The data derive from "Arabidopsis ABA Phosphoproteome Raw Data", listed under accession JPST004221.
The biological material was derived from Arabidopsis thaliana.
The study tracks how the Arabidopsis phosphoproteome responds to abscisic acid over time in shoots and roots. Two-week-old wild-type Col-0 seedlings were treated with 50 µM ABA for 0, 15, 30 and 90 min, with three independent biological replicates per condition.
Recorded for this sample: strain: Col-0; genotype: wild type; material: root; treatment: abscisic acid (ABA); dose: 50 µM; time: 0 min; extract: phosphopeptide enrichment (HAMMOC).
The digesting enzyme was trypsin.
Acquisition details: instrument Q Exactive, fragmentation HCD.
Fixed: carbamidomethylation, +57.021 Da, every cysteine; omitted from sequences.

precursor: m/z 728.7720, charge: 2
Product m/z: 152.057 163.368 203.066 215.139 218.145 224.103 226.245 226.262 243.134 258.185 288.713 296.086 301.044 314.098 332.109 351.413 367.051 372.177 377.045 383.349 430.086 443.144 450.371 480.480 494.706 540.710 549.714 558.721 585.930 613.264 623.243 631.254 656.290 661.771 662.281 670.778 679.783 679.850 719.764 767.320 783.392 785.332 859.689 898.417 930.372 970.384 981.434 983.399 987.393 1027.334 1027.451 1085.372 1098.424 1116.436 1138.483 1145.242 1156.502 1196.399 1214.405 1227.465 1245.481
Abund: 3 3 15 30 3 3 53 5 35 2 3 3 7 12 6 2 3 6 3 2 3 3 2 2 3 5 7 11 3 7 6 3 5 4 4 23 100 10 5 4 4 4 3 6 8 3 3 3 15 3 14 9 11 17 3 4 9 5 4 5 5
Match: LEEGPKEDEES[Phospho]D
Confidence: 99%
Elemental formula: C55H86N13O31P; Matched intensity: 60%; Backbone bonds with an ion: 6 of 11; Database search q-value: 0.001; Observed mass: 1455.529 Da; Residues whose order the peaks leave open: L1-E2, G4-E7, S11-D12
Matched peaks:
301.044 y2
430.086 y3
1085.372 y9
1214.405 y10
243.134 b2
372.177 b3
783.392 b7
898.417 b8
1027.451 b9
1156.502 b10
203.066 y2-H3PO4
332.109 y3-H3PO4
930.372 y8-H3PO4
987.393 y9-H3PO4
1116.436 y10-H3PO4
1196.399 y10-H2O
558.721 y10-H3PO4^2+
1245.481 y11-H3PO4
623.243 y11-H3PO4^2+
1138.483 b10-H2O
613.264 b11-H3PO4^2+
215.139 a2
679.783 precursor-H3PO4^2+
719.764 precursor-H2O^2+